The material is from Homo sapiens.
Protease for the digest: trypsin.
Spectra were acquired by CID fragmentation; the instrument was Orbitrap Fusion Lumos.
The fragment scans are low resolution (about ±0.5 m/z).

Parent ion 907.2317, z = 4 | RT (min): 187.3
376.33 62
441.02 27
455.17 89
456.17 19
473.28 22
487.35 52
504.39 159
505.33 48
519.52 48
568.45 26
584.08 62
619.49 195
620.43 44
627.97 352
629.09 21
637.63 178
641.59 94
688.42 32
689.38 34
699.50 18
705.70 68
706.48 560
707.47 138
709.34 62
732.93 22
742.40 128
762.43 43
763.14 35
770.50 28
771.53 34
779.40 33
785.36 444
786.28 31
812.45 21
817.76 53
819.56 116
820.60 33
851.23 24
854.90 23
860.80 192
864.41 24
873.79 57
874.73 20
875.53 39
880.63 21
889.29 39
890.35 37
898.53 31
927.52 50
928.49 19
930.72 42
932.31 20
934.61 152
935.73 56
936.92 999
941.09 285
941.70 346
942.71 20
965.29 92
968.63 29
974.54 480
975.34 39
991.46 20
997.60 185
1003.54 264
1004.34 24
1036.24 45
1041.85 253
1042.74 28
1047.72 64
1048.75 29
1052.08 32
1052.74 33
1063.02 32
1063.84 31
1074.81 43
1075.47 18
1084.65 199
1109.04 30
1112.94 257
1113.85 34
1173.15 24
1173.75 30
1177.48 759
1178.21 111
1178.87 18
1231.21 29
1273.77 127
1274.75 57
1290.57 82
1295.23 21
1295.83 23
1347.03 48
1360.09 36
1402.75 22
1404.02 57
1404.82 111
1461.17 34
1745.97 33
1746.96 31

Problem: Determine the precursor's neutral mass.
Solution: In daltons, 3624.898, from (m/z − 1.00728) × 4.

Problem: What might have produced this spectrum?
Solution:
1) [TMT6plex]-WINAGHEEDELK[TMT6plex]PFVEPELDISDQK[TMT6plex] (almost certain)

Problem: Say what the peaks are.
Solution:
936.92: b20 3+
1177.48: b16 2+
706.48: y4
974.54: b21 3+
785.36: b16 3+
627.97: b12 3+
941.09: b12 2+
1003.54: b22 3+
1112.94: b15 2+
1041.85: b23 3+
1084.65: b24 3+
619.49: y3
860.80: b18 3+
997.60: b22-H2O 3+ or b22-NH3 3+
637.63: y9 2+
504.39: y2
934.61: y6
707.47: y4 M+1
742.40: b15 3+
1273.77: y9
819.56: y5
641.59: b9 2+
455.17: b6 2+
1290.57: b18 2+
1047.72: y7
376.33: y1
1274.75: y9 M+1
935.73: y6 M+1
487.35: y2-NH3
505.33: y2 M+1
620.43: y3 M+1
762.43: b11 2+
771.53: b5
1745.97: y13
820.60: y5 M+1
1052.08: y14 2+
688.42: y4-H2O
1746.96: y13 M+1
1048.75: y7 M+1
1173.15: y16 2+
1402.75: y10
1295.23: y18 2+

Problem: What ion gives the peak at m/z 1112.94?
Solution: The signal at m/z 1112.94 corresponds to b15 2+, namely the first 15 residues (WINAGHEEDELKPFV), charge 2+.

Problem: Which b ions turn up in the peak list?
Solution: b5, b6, b9, b11, b12, b15, b16, b18, b20, b21, b22, b23 and b24.